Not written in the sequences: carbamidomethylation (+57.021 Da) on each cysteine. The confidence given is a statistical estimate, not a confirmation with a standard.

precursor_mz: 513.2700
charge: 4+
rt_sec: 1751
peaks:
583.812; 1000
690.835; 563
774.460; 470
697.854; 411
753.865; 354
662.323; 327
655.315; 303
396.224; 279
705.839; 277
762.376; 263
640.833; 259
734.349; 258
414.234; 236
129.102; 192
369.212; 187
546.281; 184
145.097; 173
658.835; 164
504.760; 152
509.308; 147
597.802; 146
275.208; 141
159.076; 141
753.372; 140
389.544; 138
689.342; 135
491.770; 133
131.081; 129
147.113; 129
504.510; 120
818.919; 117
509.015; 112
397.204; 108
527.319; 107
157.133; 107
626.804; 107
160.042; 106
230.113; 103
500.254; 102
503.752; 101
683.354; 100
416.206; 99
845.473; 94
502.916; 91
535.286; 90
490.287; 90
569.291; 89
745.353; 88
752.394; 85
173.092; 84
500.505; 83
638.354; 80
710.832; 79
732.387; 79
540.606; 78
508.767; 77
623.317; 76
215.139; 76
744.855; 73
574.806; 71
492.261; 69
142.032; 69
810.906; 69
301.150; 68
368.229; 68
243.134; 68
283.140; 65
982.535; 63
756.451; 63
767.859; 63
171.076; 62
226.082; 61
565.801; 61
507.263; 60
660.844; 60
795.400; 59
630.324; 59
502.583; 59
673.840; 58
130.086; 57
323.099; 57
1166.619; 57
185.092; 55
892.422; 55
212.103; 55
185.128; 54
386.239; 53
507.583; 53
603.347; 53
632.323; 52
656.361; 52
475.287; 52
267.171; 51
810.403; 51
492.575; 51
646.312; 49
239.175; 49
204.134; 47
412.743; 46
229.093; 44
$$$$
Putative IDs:
1) QTAIIENNPSHLEQAEKK - 0.99
Mods: none | Calculated mass: 2049.0491 Da | Error: +0.9 ppm | Matched intensity: 53% | Backbone bonds with an ion: 15 of 17 | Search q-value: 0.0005 | Protein's organism: Caenorhabditis elegans
Fragment annotation:
y1	147.113
y2	275.208
y4	475.287
y5	603.347
y6	732.387
y7	845.473
y8	982.535
y8(2+)	491.770
y9(2+)	535.286
y10	1166.619
y10(2+)	583.812
y10(3+)	389.544
y11(2+)	640.833
y12(2+)	697.854
y13(2+)	762.376
y14(2+)	818.919
y14(3+)	546.281
b2	230.113
b3	301.150
b4	414.234
b5	527.319
b6	656.361
y1-H2O	129.102
y1-NH3	130.086
y3-H2O	386.239
y10-H2O(2+)	574.806
y11-NH3(2+)	632.323
y12-NH3(2+)	689.342
y13-NH3(2+)	753.865
y14-NH3(2+)	810.403
b2-H2O	212.103
b3-H2O	283.140
b4-H2O	396.224
b4-NH3	397.204
b5-H2O	509.308
b6-H2O	638.354
b7-H2O	752.394
b7-NH3	753.372
parent-H2O(4+)	508.767
parent-NH3(4+)	509.015
internal TA-CO	145.097
internal AI-CO	157.133
internal TA	173.092
internal PS	185.092
internal AI	185.128
internal IE-CO	215.139
internal NN	229.093
internal IE	243.134
y14-NH3(2+) isotope	810.906

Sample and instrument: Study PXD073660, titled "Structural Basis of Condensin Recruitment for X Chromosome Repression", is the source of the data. The sample analysed here came from Caenorhabditis elegans. The sample: treatment: BS3 cross-linking; dose: 0.5 mM BS3; extract: in-gel trypsin digest of cross-linked bands. The protein sample was treated with trypsin for digestion. Data were collected on Orbitrap Ascend.